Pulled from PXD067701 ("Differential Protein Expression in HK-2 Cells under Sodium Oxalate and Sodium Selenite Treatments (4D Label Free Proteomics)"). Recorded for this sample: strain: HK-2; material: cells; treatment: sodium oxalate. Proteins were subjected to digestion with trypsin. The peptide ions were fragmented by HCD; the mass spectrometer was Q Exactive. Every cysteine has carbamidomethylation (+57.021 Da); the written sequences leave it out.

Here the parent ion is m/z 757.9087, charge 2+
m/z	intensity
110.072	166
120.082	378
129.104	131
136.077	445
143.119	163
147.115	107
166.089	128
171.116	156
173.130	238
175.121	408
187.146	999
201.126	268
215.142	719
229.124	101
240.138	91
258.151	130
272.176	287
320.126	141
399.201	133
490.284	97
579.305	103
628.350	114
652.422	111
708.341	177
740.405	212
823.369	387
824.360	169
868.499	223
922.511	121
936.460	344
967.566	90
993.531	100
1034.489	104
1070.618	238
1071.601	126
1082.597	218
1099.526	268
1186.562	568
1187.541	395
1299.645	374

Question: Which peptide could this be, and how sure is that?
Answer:
- GDFIDVSEGPLIPR (confidence 99%)

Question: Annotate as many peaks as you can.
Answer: 120.082 F immonium, 175.121 y1, 272.176 y2, 320.126 b3, 652.422 y6, 868.499 y8, 967.566 y9, 1082.597 y10

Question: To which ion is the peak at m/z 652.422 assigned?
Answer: The signal at m/z 652.422 is annotated y6: the last 6 residues (GPLIPR), charge 1+.

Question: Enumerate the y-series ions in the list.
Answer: y1, y2, y6, y8, y9 and y10.

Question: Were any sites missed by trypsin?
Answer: Count: 0.

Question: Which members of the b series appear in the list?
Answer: b3.